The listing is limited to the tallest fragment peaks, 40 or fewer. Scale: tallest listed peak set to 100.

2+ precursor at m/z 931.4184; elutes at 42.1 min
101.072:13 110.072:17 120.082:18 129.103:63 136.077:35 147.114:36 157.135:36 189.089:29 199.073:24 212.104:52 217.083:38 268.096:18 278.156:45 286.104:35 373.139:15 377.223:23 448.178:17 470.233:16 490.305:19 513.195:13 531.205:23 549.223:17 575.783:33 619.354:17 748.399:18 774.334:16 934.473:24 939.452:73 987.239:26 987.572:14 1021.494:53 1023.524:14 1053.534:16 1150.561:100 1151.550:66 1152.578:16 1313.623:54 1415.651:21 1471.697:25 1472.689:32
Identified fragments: y9 (1150.561), y1-H2O (129.103), y10 (1313.623), y8 (1021.494), y2 (278.156), b2 (217.083), y1 (147.114), imm. Y (136.077), b3-H2O (286.104), y9^2+ (575.783), y12 M+1 (1472.689), a2 (189.089), y12 (1471.697), b2-H2O (199.073), y7 (934.473), b6-H2O (531.205), y3 (377.223), y4 (490.305), y6 (748.399), b5 (448.178), y5 (619.354), b6 (549.223), b4-H2O (373.139)
Suggested sequence: DTSSGTYESWEELVMK
Probability: 99%
Other contenders: none close
Modified residues: none | Theoretical neutral mass: 1860.8088 Da | Cleavages seen: 13 of 15 | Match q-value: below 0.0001 | Observed mass: 1860.822 Da | Order not fixed by the main ion series: D1-T2

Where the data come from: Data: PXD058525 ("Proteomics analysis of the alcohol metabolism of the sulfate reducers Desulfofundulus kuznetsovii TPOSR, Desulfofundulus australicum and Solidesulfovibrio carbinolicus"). The sample: material: cells; genotype: wild type; treatment: electron donor: methanol; dose: 20 mM; medium: sulfate basal medium with cobalt and vitamin B12; time: mid-exponential phase. Cleavage enzyme: trypsin. For these measurements the instrument was Orbitrap Exploris 480 and fragmentation was done by HCD.